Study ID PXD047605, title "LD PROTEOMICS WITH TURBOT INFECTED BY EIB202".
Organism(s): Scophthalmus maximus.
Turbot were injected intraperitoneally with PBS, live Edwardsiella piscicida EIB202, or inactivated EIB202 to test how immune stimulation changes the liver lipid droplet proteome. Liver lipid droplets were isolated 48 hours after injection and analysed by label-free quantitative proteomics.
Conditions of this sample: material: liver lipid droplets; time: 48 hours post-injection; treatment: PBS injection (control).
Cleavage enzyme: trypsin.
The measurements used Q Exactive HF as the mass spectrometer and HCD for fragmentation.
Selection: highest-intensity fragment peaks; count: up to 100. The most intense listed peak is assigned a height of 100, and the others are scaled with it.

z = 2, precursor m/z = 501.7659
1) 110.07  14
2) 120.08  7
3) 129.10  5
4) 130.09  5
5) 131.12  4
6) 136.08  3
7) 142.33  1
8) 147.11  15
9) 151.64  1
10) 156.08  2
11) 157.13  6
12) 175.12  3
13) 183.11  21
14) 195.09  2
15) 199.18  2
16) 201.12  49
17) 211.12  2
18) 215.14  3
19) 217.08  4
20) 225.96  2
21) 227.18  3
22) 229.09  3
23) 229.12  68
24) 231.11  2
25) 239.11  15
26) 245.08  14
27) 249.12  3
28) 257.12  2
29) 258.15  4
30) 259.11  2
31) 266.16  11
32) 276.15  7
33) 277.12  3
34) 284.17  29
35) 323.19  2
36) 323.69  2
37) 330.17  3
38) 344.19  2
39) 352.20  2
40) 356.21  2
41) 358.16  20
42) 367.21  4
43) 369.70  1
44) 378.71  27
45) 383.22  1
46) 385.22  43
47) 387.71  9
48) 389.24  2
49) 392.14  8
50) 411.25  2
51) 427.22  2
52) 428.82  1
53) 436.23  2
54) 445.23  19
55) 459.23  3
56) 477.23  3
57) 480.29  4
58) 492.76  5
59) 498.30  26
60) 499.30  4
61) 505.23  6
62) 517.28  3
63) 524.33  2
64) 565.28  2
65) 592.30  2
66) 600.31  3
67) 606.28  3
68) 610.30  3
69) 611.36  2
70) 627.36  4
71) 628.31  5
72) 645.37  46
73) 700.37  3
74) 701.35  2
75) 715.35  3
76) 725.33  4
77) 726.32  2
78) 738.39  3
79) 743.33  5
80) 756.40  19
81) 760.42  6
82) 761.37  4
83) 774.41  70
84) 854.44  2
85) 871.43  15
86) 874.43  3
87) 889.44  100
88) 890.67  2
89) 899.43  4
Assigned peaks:
147.11	y1
284.17	y2
385.22	y3
498.30	y4
645.37	y5
323.19	y5++
774.41	y6
387.71	y6++
889.44	y7
445.23	y7++
229.12	b2
358.16	b3
505.23	b4
129.10	y1-H2O
130.09	y1-NH3
266.16	y2-H2O
367.21	y3-H2O
480.29	y4-H2O
627.36	y5-H2O
756.40	y6-H2O
378.71	y6-H2O++
871.43	y7-H2O
701.35	b6-H2O
201.12	a2
330.17	a3
477.23	a4
492.76	prec-H2O++
211.12	TH-CO internal
215.14	IT internal
217.08	DE-CO internal
239.11	TH internal
245.08	DE internal
249.12	EF-CO internal
259.11	EF-H2O internal
277.12	EF internal
352.20	ITH internal
392.14	DEF internal
110.07	H immonium
120.08	F immonium
Ranked matches:
#1 LDEFITHK | firm, 99%
Mods: none; Formula: C46H71N11O14; Monoisotopic mass: 1001.5182 Da; Precursor error: -0.9 ppm; Explained intensity: 81%; Backbone bonds with an ion: 7 of 7; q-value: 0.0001; Neutral mass: 1001.517 Da; Order not shown by the fragments: none